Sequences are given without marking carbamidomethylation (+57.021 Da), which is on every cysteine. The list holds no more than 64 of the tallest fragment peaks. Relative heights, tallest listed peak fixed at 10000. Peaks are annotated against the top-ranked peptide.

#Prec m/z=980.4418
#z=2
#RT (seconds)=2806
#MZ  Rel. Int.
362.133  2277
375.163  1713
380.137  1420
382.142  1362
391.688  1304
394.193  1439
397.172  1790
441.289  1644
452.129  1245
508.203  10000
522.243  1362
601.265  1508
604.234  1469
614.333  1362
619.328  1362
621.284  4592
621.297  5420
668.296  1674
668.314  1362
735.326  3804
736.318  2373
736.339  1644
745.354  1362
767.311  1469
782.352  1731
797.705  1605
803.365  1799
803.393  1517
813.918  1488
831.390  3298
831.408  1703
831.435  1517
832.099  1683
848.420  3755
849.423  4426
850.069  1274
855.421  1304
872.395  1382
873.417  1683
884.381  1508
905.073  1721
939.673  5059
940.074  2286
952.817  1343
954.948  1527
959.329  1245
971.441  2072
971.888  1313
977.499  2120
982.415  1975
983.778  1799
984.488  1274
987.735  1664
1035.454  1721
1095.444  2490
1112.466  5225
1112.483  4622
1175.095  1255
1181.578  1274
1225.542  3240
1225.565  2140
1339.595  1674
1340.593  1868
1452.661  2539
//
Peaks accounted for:
y5	668.314
y7 +TD	884.381
y10 +GGN	1112.466
y11 +I	1225.542
y12 +N	1339.595
y13 +L	1452.661
y15++ +YQ	872.395
b4	508.203
b5 +L	621.284
b6 +N	735.326
b7 +I	848.420
y3-NH3	375.163
y10-NH3	1095.444
y14-NH3++	782.352
b3-H2O	362.133
b7-NH3	831.390
precursor-H2O++	971.441
y12 13C	1340.593
ID: DTYQLNIGGNTDFENMK
Probability correct: 90%
Runners-up: none close
PTMs: none
Elemental formula: C83H126N22O31S
Theoretical neutral mass: 1958.8680 Da
Precursor mass error: +0.5 ppm
Bonds covered: 7 of 16
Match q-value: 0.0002

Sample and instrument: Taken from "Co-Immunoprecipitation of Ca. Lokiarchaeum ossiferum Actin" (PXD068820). In terms of species, the sample is from Candidatus Lokiarchaeum ossiferum. Mild formaldehyde crosslinking, detergent lysis, anti-Lokiactin or IgG magnetic-bead IP; on-bead LysC/trypsin digestion, C18 StageTips; nanoLC (Aurora C18, 60 min gradient) on timsTOF HT in DDA-PASEF mode; FragPipe label-free quantification. Recorded for this sample: material: formaldehyde-crosslinked cell lysate; treatment: IgG beads (control); extract: immunoprecipitation, on-bead digest. Enzymatic digestion was performed using trypsin. Data acquired on timsTOF HT.